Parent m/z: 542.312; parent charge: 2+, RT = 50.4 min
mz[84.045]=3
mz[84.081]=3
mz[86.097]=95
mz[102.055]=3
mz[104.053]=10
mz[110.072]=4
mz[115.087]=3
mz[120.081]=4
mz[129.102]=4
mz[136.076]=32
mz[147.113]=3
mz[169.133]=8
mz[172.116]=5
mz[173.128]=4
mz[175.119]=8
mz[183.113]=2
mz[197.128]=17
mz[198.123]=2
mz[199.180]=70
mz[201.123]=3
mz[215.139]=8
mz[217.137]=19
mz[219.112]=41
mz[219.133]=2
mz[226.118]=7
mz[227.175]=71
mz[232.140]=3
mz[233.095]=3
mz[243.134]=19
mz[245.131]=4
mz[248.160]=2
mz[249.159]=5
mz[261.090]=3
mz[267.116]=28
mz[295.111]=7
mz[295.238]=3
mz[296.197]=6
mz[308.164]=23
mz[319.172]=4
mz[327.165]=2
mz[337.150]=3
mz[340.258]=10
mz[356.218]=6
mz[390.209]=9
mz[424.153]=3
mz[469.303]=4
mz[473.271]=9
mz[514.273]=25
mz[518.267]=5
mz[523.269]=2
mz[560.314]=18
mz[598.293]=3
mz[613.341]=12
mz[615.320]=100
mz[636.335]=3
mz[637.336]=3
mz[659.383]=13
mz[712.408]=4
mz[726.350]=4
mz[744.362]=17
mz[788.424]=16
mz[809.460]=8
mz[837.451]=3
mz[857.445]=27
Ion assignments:
| m/z | ion |
|---|---|
| 175.119 | y1 |
| 232.140 | y2 |
| 319.172 | y3 |
| 390.209 | y4 |
| 518.267 | y5 |
| 615.320 | y6 |
| 308.164 | y6²⁺ |
| 744.362 | y7 |
| 857.445 | y8 |
| 227.175 | b2 |
| 340.258 | b3 |
| 469.303 | b4 |
| 598.293 | y6-NH3 |
| 726.350 | y7-H2O |
| 199.180 | a2 |
| 198.123 | internal PQ-CO |
| 215.139 | internal LE-CO |
| 226.118 | internal PQ |
| 243.134 | internal LE |
| 356.218 | internal LLE |
| 84.045 | imm E-H2O |
| 86.097 | imm L/I |
| 102.055 | imm E |
Peptide: LLLEPQASGR (very high)
Formula: C47H82N14O15
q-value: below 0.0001
Protein match: PurE domain-containing protein (paics, A0A8C4F1X2)
Organism: Dicentrarchus labrax
Precursor neutral mass: 1082.609 Da
Order not shown by the fragments: none

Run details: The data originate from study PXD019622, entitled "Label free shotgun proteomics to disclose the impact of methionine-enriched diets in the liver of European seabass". Sample origin: Dicentrarchus labrax. Conditions of this sample: material: liver; time: 85 days of feeding. Cleavage enzyme: trypsin. Acquired on Q Exactive.